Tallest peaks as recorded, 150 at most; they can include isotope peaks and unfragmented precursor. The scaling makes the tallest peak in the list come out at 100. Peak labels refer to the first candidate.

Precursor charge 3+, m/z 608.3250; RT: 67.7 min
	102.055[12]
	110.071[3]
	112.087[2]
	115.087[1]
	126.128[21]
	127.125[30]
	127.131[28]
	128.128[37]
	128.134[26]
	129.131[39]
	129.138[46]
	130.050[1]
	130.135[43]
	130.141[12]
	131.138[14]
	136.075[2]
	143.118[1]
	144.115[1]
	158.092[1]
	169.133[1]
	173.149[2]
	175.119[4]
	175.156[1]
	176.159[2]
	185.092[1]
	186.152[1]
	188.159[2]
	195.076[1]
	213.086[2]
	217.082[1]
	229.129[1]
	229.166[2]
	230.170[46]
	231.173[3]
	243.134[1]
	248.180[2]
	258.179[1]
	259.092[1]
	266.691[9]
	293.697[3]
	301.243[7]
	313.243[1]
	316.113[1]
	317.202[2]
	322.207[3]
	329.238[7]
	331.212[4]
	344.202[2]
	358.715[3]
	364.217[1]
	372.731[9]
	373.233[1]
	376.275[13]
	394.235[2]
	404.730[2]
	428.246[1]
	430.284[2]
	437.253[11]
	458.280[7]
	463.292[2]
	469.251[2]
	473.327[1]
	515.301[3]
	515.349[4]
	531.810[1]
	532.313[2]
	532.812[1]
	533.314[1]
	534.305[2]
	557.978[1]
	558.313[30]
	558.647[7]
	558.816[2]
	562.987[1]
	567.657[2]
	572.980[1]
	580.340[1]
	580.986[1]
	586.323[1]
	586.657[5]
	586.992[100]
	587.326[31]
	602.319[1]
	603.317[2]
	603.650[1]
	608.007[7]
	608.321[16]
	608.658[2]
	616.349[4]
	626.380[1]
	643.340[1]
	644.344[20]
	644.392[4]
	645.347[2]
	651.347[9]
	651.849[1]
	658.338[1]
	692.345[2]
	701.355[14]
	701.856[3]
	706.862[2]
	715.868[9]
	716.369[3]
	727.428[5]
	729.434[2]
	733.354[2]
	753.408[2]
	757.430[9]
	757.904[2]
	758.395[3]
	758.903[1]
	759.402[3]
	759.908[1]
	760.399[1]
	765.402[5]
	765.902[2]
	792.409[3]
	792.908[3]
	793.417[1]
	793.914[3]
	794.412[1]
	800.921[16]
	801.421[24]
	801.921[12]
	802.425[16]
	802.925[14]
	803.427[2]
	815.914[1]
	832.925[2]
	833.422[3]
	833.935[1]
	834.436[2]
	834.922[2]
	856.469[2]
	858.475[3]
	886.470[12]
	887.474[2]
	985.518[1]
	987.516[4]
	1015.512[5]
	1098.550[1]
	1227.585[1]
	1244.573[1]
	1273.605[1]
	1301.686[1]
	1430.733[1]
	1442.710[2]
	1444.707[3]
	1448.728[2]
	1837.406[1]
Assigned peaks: y1 at 376.275, y2++ at 266.691, y3++ at 331.212, y4++ at 404.730, y5++ at 469.251, b1 at 329.238, b2 at 458.280, b3 at 515.301, b4 at 644.344, b5 at 757.430, b6 at 886.470, b7 at 1015.512, y2-NH3 at 515.349, y2-NH3++ at 258.179, y3-NH3 at 644.392, y3-H2O++ at 322.207, y4-CH4SO++ at 372.731, y5-CH4SO++ at 437.253, y9-CH4SO at 1301.686, y10-CH4SO at 1430.733, b8-CH4SO at 1098.550, b9-CH4SO at 1227.585, a1 at 301.243, a2 at 430.284, a4 at 616.349, a5 at 729.434, a6 at 858.475, a7 at 987.516, precursor-CH4SO+++ at 586.992, precursor-H2O+++ at 602.319, precursor+++ at 608.321, int. EGE at 316.113, E immonium at 102.055, R-NH3 immonium at 112.087, cleaved tag at 230.170, tag reporter at 126.128, tag reporter at 127.125, tag reporter at 127.131, tag reporter at 128.128, tag reporter at 128.134, tag reporter at 129.131, tag reporter at 129.138, tag reporter at 130.135, tag reporter at 130.141, tag reporter at 131.138, cleaved tag iso1 at 231.173, y4-CH4SO++ iso1 at 373.233, precursor-CH4SO+++ iso1 at 587.326, precursor+++ iso1 at 608.658, b4 iso1 at 645.347, b6 iso1 at 887.474
Leading candidate: (+229.16)-VEGELEEM(+15.99)ERK(+229.16) (secure, 99%)
Modifications: a TMT 6/10/11-plex tag on the N-terminus, oxidation on M8 and a TMT 6/10/11-plex tag on K11; Elemental formula: C71[13C]8H133N17[15N]2O27S; Error: -0.9 ppm; Backbone bonds with an ion: 10 of 10; Order not shown by the fragments: none

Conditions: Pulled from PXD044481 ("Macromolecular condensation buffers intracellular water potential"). The sample analysed here came from Mus musculus. Sample details: material: primary lung fibroblasts; tmt channels: control, hypoosmotic, hyperosmotic, low temperature, high temperature (duplicates) mixed in one run. Digest: trypsin. Instrument used: Q Exactive. Fragmentation used: HCD.